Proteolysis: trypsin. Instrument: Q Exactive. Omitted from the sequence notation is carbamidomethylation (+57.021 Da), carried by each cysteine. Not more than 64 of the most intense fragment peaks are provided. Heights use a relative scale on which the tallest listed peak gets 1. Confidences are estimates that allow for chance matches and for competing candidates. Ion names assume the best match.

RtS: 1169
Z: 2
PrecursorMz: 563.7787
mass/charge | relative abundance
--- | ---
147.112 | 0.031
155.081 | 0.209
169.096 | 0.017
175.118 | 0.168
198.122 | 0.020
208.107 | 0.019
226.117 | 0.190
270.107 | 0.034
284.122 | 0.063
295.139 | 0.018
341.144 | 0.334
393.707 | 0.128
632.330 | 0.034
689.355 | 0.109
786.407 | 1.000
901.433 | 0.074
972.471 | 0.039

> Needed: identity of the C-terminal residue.
Arginine [R].

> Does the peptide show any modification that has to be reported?
None to report.

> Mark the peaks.
ion	m/z
y1 +R	175.12
y6	632.33
y7 +G	689.36
y8 +P	786.41
y8(2+)	393.71
y9 +D	901.43
y10 +A	972.47
b2 +GP	155.08
b3 +A	226.12
b4 +D	341.14
b3-H2O	208.11
a3	198.12
int. PA	169.10
int. DPG	270.11
int. PAD	284.12

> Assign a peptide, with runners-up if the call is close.
GPADPGGTLADR
P(correct): 99%